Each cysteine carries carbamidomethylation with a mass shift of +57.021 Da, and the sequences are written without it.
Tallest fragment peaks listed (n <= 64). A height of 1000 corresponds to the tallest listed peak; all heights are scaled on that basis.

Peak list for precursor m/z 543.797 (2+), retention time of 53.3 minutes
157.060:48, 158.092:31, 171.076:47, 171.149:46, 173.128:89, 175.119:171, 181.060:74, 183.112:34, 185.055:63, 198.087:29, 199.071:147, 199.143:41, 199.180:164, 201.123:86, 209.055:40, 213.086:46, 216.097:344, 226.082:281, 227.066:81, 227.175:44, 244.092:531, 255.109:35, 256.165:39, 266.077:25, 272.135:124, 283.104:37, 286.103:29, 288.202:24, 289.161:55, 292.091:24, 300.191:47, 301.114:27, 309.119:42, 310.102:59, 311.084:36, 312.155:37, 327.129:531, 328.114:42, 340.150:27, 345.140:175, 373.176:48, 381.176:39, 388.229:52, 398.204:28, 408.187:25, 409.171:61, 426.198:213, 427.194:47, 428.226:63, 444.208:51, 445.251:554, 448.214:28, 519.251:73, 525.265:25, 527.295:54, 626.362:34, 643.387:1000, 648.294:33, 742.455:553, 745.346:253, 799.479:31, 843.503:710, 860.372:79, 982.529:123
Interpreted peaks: 175.119 is y1, 289.161 is y2, 388.229 is y3, 445.251 is y4, 643.387 is y6, 742.455 is y7, 843.503 is y8, 244.092 is b2, 345.140 is b3, 444.208 is b4, 158.092 is y1-NH3, 272.135 is y2-NH3, 428.226 is y4-NH3, 527.295 is y5-NH3, 626.362 is y6-NH3, 226.082 is b2-H2O, 227.066 is b2-NH3, 327.129 is b3-H2O, 328.114 is b3-NH3, 426.198 is b4-H2O, 525.265 is b5-H2O, 216.097 is a2, 171.149 is int VV-CO, 173.128 is int TV-CO, 183.112 is int TV-H2O, 199.143 is int VV, 201.123 is int TV, 256.165 is int VVG, 300.191 is int TVV
Rank 1: NETVVVGVNR
Match probability: 0.99
Modified residues: none | Formula: C45H79N15O16 | Cleavages seen: 7 of 9 | Organism: Ruegeria pomeroyi

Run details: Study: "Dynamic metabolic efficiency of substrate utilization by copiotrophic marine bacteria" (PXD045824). The study covers Alteromonas macleodii and Ruegeria pomeroyi DSS-3. Sample details: strain: DSS-3; material: cells; medium: acetate. Proteins were cut into peptides with trypsin. Spectra were acquired on Orbitrap Fusion.